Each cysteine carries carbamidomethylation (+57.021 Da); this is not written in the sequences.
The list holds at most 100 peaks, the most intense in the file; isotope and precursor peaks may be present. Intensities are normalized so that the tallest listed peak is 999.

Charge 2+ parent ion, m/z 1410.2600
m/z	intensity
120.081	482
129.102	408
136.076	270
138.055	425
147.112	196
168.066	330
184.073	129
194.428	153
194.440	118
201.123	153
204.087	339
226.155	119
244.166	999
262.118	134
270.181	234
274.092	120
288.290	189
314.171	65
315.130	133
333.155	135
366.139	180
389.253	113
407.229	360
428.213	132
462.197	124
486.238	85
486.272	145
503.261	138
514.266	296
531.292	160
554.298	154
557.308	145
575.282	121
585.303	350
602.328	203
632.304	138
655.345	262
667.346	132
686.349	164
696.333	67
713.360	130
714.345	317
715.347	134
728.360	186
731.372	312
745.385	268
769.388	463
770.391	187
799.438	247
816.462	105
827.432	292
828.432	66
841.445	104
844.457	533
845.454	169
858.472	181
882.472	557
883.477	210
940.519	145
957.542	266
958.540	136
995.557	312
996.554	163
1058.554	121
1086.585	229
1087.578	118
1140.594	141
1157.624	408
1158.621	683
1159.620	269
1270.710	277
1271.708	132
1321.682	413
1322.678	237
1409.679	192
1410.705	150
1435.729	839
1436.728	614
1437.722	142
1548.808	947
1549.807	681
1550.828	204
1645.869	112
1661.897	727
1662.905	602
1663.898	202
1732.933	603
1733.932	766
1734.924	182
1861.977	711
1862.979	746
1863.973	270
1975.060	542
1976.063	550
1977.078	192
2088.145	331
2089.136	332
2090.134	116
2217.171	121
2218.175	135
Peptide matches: {"VGLFNAELLEALLNYYILNTFYPK at M+1": "90%"}
Modifications: none
Monoisotopic mass: 2817.4993 Da
Explained intensity: 81%
Bonds covered: 20 of 23
Species: Homo sapiens
Stretches of unproven order: V1-L3, F4-N5
Ions assigned: 120.081: immonium F, 129.102: a2, 136.076: immonium Y, 147.112: y1, 226.155: y2-H2O, 244.166: y2, 262.118: internal-FN, 270.181: b3, 314.171: internal-AEL, 315.130: internal-NAE, 333.155: internal-FNA, 407.229: y3, 428.213: internal-NAEL, 462.197: internal-FNAE, 514.266: b5-NH3, 531.292: b5, 554.298: y4, 585.303: b6-NH3, 602.328: b6, 655.345: y5, 713.360: b7-H2O, 714.345: b7-NH3, 715.347: b7-NH3 M+1, 731.372: b7, 769.388: y6, 770.391: y6 M+1, 816.462: a8, 827.432: b8-NH3, 828.432: b8-NH3 M+1, 844.457: b8, 845.454: b8 M+1, 882.472: y7, 883.477: y7 M+1, 940.519: b9-NH3, 957.542: b9, 958.540: b9 M+1, 995.557: y8, 996.554: y8 M+1, 1086.585: b10, 1140.594: b11-NH3, 1157.624: b11, 1158.621: y9, 1159.620: y9 M+1, 1270.710: b12, 1271.708: b12 M+1, 1321.682: y10, 1322.678: y10 M+1, 1435.729: y11, 1436.728: y11 M+1, 1437.722: y11 M+2, 1548.808: y12, 1549.807: y12 M+1, 1661.897: y13, 1662.905: y13 M+1, 1663.898: y13 M+2, 1732.933: y14, 1733.932: y14 M+1, 1734.924: y14 M+2, 1861.977: y15, 1862.979: y15 M+1, 1863.973: y15 M+2, 1975.060: y16, 1976.063: y16 M+1, 1977.078: y16 M+2, 2088.145: y17, 2089.136: y17 M+1, 2090.134: y17 M+2, 2217.171: y18, 2218.175: y18 M+1

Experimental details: The sample derives from Homo sapiens. Sample details: material: blood plasma; clinical group: obesity; extract: undepleted plasma digest. Enzyme: trypsin. Fragment ions were generated by HCD.